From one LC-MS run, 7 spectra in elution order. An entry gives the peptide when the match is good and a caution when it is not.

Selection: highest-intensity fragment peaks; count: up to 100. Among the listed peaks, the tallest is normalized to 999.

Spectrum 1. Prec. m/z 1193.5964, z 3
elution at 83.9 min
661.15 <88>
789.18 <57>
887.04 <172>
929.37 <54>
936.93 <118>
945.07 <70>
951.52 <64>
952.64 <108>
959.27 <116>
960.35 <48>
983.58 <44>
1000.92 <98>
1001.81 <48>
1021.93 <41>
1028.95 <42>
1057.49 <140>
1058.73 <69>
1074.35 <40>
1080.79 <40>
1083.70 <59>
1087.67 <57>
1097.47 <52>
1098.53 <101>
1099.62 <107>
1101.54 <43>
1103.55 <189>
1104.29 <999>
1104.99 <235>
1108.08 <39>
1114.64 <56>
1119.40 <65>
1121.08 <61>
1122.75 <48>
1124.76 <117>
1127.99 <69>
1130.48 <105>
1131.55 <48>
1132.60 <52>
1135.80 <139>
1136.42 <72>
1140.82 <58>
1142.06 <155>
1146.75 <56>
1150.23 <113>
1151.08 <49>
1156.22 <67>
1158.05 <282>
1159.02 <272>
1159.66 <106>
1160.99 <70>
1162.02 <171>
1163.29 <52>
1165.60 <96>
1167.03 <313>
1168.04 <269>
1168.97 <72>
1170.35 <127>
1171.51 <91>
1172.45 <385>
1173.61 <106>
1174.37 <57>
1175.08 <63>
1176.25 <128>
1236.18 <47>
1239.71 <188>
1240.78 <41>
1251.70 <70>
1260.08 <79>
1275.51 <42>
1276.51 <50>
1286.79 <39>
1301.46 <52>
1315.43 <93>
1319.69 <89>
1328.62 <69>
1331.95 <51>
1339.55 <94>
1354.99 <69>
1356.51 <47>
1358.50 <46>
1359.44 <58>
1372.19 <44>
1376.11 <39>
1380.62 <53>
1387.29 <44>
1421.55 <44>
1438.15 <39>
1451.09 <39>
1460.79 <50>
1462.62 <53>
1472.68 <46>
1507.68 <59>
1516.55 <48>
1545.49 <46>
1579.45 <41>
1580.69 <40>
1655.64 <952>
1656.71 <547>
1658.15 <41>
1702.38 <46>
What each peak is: 887.04 -> y(16) 2+; 936.93 -> y(17) 2+; 952.64 -> b(17) 2+; 1000.92 -> y(18) 2+; 1057.49 -> y(19) 2+; 1099.62 -> y(10)-H2O; 1101.54 -> b(10); 1104.29 -> y(30) 3+; 1130.48 -> y(20) 2+; 1239.71 -> y(22) 2+; 1319.69 -> b(12); 1655.64 -> y(30) 2+
Putative peptide: [Carbamidomethyl]-VLPAQATEYAFAFIQVPQDEDARTDAVDSVVR
Confidence in the match: doubtful, 30%

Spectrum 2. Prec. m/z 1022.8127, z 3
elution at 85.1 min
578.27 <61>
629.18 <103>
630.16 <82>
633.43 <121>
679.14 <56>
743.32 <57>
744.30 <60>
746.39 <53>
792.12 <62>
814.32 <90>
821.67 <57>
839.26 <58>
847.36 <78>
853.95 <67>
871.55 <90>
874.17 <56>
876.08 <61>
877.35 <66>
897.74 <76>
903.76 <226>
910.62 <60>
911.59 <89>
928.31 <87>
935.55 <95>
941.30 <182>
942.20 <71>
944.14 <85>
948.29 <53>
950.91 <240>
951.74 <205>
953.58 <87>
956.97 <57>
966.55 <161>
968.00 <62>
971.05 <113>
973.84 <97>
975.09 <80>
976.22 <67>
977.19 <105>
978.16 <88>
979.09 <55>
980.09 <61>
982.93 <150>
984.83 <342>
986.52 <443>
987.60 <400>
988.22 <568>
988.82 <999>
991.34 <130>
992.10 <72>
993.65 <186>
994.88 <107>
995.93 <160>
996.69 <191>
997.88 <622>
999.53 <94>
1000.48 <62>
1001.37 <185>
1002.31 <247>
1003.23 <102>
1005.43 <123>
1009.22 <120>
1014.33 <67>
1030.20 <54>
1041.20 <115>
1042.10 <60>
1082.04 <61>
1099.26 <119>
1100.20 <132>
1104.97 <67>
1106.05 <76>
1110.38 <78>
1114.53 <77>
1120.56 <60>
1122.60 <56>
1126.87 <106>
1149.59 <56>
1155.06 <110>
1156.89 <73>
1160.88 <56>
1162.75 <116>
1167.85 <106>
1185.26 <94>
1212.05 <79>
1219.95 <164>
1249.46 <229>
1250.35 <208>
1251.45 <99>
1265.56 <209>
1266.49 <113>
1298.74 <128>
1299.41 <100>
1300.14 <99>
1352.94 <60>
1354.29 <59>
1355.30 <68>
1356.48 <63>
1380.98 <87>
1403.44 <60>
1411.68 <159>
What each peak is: 629.18 -> y(5); 743.32 -> y(6); 814.32 -> y(7); 839.26 -> b(6); 871.55 -> y(8) or y(15) 2+; 928.31 -> y(16) 2+; 984.83 -> b(15) 2+; 986.52 -> y(9); 1041.20 -> b(16) 2+ or y(18)-H2O 2+; 1114.53 -> y(19) 2+; 1126.87 -> b(18) 2+; 1162.75 -> b(19) 2+
Putative peptide: VHQC[Carbamidomethyl]WQEDELFGYQFLN[Deamidated]GANPMLLR
Confidence in the match: leaning, 80%

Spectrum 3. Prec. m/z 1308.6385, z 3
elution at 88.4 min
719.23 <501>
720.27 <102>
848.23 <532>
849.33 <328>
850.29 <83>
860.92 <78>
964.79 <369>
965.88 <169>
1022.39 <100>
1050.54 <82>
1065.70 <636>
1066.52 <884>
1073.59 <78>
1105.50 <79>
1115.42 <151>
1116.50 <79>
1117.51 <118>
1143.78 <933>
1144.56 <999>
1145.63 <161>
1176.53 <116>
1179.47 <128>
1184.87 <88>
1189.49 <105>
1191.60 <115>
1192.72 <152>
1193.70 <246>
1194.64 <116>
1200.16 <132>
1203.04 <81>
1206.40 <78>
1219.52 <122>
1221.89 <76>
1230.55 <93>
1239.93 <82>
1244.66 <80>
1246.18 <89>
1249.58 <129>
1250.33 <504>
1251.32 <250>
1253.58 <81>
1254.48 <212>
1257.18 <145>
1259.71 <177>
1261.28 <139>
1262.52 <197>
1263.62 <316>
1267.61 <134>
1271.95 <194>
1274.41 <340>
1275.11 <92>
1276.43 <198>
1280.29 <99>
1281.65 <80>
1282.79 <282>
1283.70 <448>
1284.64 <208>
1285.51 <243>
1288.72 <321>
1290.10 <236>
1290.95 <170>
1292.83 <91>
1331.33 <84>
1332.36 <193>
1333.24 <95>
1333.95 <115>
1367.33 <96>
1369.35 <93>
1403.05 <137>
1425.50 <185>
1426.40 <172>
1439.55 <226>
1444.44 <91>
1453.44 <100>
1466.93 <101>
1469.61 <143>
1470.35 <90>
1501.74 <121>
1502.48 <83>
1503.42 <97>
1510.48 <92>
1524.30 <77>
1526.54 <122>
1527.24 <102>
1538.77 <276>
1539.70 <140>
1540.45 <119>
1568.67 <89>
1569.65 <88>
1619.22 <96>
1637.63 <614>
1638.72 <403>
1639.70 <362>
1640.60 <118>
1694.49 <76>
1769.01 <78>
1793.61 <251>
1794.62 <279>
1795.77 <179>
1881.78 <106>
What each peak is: 719.23 -> y(6); 720.27 -> y(6) 13C; 848.23 -> y(7); 849.33 -> y(7) 13C; 964.79 -> y(18) 2+; 1022.39 -> y(19) 2+; 1065.70 -> y(20) 2+; 1115.42 -> y(21) 2+; 1117.51 -> y(10); 1143.78 -> y(22) 2+; 1191.60 -> b(12); 1193.70 -> y(23) 2+; 1250.33 -> y(24) 2+; 1262.52 -> b(13); 1367.33 -> y(26) 2+; 1425.50 -> b(14); 1426.40 -> b(14) 13C; 1466.93 -> y(28) 2+; 1501.74 -> y(14); 1502.48 -> y(29) 2+; 1538.77 -> b(31) 2+ or b(15); 1637.63 -> b(16) or y(32) 2+; 1694.49 -> b(17); 1793.61 -> b(18); 1794.62 -> b(18) 13C
Putative peptide: ALC[Carbamidomethyl]GFTEAAAQAAYLVGVSDPN[Deamidated]SQAGQQGLVEPTQFAR
Confidence in the match: doubtful, 30%
Other candidates: ALC[Carbamidomethyl]GFTEAAAQAAYLVGVSDPNSQ[Deamidated]AGQQGLVEPTQFAR - doubtful, 20%; ALC[Carbamidomethyl]GFTEAAAQAAYLVGVSDPNSQAGQQGLVEPTQFAR at M+1 - doubtful, 15%; ALC[Carbamidomethyl]GFTEAAAQ[Deamidated]AAYLVGVSDPNSQAGQQGLVEPTQFAR - doubtful, 5%

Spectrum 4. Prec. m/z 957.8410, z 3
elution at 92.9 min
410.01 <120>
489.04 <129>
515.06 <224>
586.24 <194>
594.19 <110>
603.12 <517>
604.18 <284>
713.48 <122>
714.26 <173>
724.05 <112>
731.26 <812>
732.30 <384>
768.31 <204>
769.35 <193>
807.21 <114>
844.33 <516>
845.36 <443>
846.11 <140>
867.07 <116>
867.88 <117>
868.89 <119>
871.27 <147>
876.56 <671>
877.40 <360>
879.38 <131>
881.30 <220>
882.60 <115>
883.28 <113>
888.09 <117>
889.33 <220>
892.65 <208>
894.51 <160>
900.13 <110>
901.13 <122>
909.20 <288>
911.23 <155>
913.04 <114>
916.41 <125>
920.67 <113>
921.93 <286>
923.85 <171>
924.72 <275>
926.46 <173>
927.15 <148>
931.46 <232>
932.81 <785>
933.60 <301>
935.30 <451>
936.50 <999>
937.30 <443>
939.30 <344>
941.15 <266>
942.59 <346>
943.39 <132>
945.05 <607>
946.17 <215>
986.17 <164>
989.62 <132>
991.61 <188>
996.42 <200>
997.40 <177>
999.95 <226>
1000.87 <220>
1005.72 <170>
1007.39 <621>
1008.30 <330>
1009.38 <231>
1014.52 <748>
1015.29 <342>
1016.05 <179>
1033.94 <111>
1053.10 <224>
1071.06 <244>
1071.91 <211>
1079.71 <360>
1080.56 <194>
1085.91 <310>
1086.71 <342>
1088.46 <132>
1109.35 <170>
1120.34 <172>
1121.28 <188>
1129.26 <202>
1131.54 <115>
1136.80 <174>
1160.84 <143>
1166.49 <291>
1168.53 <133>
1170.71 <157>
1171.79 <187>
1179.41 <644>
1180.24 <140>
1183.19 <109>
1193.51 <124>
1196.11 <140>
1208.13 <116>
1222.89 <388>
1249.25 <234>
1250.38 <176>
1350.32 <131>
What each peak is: 594.19 -> b(6)-H2O; 603.12 -> y(5); 714.26 -> y(6)-NH3; 731.26 -> y(6); 732.30 -> y(6) 13C; 768.31 -> b(8); 844.33 -> y(7); 876.56 -> b(17) 2+; 932.81 -> b(18) 2+; 996.42 -> b(10); 1007.39 -> y(8); 1008.30 -> y(8) 13C; 1014.52 -> b(19) 2+; 1071.06 -> b(20) 2+; 1166.49 -> b(12); 1179.41 -> y(21) 2+; 1222.89 -> y(22) 2+; 1249.25 -> b(23) 2+
Putative peptide: [Carbamidomethyl]-LGSLSPGVLDGLSQLQELYLQNNDLK
Confidence in the match: leaning, 70%

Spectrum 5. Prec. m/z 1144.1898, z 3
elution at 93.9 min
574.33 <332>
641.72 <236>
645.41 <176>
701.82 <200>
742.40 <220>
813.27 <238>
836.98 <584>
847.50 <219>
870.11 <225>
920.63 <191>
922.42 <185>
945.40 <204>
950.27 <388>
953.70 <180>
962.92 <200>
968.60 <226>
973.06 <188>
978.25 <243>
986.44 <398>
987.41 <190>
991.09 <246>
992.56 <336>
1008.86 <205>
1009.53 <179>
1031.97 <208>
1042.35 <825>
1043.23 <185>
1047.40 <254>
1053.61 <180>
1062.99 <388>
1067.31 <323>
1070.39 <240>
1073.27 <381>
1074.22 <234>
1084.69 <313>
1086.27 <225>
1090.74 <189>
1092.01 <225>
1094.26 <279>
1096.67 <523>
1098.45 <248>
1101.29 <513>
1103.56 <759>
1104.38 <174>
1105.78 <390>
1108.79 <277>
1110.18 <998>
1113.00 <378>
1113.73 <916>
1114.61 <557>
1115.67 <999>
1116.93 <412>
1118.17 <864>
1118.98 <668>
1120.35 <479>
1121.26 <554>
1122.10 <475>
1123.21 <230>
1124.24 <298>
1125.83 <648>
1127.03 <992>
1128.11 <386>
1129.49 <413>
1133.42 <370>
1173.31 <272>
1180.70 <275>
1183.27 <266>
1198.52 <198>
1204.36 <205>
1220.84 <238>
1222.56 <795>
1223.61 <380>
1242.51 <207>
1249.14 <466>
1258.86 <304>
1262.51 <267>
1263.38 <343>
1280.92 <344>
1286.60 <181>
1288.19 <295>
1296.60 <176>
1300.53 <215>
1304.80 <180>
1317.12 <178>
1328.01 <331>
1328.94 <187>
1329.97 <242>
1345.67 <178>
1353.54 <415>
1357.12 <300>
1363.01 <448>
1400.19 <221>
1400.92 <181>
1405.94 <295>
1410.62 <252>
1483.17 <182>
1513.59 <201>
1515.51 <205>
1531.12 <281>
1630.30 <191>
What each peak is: 922.42 -> y(8); 953.70 -> b(16) 2+; 986.44 -> b(8); 987.41 -> b(8) 13C; 992.56 -> y(17) 2+; 1042.35 -> y(18) 2+; 1084.69 -> b(18) 2+; 1222.56 -> y(21) 2+; 1262.51 -> y(11); 1286.60 -> y(22) 2+
Putative peptide: DIEQM[Oxidation]PQQPTYVQALFDFDPQEDGELGFR at M+1
Confidence in the match: tentative, 60%

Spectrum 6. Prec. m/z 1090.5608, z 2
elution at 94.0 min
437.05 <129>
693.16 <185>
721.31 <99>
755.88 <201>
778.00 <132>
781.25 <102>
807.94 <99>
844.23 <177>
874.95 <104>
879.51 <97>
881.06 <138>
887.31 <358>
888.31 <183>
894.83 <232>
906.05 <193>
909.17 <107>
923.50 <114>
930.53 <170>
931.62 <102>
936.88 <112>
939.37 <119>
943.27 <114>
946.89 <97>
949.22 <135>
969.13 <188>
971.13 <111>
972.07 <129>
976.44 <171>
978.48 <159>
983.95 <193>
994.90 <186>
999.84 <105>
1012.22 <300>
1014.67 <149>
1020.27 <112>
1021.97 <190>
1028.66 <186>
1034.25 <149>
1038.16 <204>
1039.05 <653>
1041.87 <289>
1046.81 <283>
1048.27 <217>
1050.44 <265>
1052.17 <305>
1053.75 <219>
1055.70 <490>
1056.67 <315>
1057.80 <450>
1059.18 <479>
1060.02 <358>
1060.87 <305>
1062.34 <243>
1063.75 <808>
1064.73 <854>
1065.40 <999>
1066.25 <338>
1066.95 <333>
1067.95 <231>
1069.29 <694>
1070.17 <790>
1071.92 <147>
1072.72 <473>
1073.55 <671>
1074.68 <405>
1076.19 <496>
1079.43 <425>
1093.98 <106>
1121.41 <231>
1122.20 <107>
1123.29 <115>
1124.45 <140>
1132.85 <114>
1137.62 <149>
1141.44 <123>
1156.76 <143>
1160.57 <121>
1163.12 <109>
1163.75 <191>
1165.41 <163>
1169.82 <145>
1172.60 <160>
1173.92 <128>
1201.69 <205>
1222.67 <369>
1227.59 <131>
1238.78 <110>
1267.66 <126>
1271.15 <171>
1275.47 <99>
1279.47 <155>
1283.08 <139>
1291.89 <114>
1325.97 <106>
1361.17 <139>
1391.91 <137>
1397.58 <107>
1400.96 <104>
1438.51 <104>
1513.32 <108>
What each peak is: 887.31 -> y(9); 888.31 -> y(9) 13C; 1034.25 -> y(10); 1059.18 -> b(9); 1060.02 -> b(9) 13C; 1121.41 -> y(11); 1275.47 -> b(11)-H2O
Putative peptide: [Carbamidomethyl]-GDLLIEFDVSFPDVISAASK
Confidence in the match: doubtful, 35%

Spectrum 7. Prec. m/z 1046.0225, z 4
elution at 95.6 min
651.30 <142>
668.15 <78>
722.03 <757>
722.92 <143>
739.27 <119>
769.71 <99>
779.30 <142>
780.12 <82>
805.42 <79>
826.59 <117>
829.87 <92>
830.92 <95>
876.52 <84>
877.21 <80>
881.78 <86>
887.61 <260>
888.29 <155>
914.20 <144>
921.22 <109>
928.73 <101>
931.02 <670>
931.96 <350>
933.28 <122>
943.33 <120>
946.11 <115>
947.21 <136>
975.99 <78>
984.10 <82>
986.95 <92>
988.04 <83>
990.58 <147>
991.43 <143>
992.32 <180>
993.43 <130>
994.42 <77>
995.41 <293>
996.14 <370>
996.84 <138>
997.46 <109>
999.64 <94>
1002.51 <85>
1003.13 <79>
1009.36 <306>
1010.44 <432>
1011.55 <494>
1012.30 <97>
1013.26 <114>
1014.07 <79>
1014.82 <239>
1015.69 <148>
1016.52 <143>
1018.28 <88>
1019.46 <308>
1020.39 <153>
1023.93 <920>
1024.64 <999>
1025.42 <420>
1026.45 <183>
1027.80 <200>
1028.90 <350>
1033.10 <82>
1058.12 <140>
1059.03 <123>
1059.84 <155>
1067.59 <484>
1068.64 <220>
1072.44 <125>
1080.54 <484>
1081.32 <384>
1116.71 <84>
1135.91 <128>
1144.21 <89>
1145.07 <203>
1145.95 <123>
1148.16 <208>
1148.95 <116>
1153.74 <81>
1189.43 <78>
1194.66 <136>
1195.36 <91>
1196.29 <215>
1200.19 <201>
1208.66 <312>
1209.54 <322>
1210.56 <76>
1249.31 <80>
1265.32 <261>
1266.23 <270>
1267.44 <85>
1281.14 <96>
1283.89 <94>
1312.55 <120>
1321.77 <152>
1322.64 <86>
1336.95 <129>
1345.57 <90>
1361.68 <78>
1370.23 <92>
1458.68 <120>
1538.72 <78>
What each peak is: 668.15 -> b(6); 722.03 -> y(12) 2+; 739.27 -> b(7); 779.30 -> b(8)-NH3 or y(13) 2+; 931.02 -> y(16) 2+; 933.28 -> y(8); 996.14 -> y(27) 3+; 1009.36 -> b(10); 1023.93 -> y(18) 2+; 1067.59 -> b(21) 2+; 1080.54 -> y(19) 2+; 1208.66 -> y(21) 2+ or y(10); 1265.32 -> y(22) 2+ or b(13); 1321.77 -> y(23) 2+; 1345.57 -> y(11); 1538.72 -> b(16)
Putative peptide: QNLLQAAGNVGQASGELLQQIGESDTDPHFQDVLM[Oxidation]QLAK at M+1
Confidence in the match: leaning, 80%

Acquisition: The enzyme used for digestion was trypsin. Peptides were fragmented with CID. Fragments were measured at unit resolution, so match them within 0.5 m/z.